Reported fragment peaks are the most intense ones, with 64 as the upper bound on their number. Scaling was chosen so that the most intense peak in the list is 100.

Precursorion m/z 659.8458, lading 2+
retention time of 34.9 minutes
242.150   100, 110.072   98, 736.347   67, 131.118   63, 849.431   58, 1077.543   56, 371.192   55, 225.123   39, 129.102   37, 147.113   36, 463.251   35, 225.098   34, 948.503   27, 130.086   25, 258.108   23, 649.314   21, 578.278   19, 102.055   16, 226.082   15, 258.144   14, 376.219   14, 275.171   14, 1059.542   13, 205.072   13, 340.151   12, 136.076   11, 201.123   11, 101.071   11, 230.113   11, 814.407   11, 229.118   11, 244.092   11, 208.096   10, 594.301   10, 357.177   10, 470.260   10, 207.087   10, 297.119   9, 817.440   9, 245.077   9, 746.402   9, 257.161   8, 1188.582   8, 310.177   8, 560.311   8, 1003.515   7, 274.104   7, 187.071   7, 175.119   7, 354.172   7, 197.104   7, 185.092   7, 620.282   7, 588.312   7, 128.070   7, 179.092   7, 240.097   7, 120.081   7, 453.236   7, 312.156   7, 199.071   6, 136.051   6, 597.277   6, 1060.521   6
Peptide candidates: {"LQEVLSADSTQK": "99%"}
Calculated mass: 1317.6776 Da; Precursor mass error: -0.4 ppm; Explained intensity: 64%; Backbone bonds with an ion: 10 of 11; Source protein: Dolichyl-diphosphooligosaccharide--protein glycosyltransferase subunit 2 (OstDelta, Q7K110); Protein positions: 404-415; Taxon: Drosophila melanogaster; Observed mass: 1317.677 Da; Order not fixed by the main ion series: L1-Q2
Fragment assignments: [(101.071, "imm(Q)"), (102.055, "imm(E)"), (129.102, "y1-18"), (130.086, "y1-17"), (147.113, "y1"), (187.071, "AD internal"), (201.123, "LS internal"), (225.123, "b2-17"), (229.118, "EV internal"), (230.113, "TQ internal"), (240.097, "QE-18 internal"), (242.150, "b2"), (257.161, "y2-18"), (258.108, "QE internal"), (258.144, "y2-17"), (274.104, "SAD internal"), (275.171, "y2"), (357.177, "QEV internal"), (371.192, "b3"), (376.219, "y3"), (453.236, "b4-17"), (463.251, "y4"), (470.260, "b4"), (578.278, "y5"), (594.301, "y11-18^2+"), (649.314, "y6"), (736.347, "y7"), (849.431, "y8"), (948.503, "y9"), (1060.521, "y10-17"), (1077.543, "y10"), (1188.582, "y11-17")]

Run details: Source organism: Drosophila melanogaster. The peptides come from proteins digested with trypsin. The fragmentation method was HCD, and the measurements were made on Q Exactive.